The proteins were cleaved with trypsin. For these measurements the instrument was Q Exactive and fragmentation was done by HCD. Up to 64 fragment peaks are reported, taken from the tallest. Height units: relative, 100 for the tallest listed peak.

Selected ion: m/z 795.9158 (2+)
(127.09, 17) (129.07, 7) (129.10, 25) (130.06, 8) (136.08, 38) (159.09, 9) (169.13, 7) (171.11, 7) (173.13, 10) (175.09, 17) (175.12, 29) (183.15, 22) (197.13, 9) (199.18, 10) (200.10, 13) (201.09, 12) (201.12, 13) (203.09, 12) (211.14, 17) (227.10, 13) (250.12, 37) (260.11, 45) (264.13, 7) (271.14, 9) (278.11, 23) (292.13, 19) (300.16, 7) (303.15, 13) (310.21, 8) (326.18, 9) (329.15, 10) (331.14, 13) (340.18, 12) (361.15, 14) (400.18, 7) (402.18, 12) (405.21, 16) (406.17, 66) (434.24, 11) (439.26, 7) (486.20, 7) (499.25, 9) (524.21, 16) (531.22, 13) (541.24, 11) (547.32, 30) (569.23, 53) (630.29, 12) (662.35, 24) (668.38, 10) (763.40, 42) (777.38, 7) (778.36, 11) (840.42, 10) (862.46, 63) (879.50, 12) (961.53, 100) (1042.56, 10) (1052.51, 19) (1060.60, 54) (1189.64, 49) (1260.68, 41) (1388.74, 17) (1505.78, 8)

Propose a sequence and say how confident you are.
AMGAAQ[Deamidated]VVVTDLSATR
Reliability: 99%

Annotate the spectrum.
175.12 (y1), 434.24 (y4), 547.32 (y5), 662.35 (y6), 763.40 (y7), 862.46 (y8), 961.53 (y9), 1060.60 (y10), 1189.64 (y11), 1260.68 (y12), 1388.74 (y14), 203.09 (b2), 260.11 (b3), 331.14 (b4), 402.18 (b5), 531.22 (b6), 630.29 (b7), 175.09 (a2), 303.15 (a4), 129.07 (GA internal), 173.13 (VT-CO internal), 200.10 (GAA internal), 201.09 (AQ[Deamidated] internal), 201.12 (VT internal), 300.16 (AQ[Deamidated]V internal), 329.15 (GAAQ[Deamidated] internal)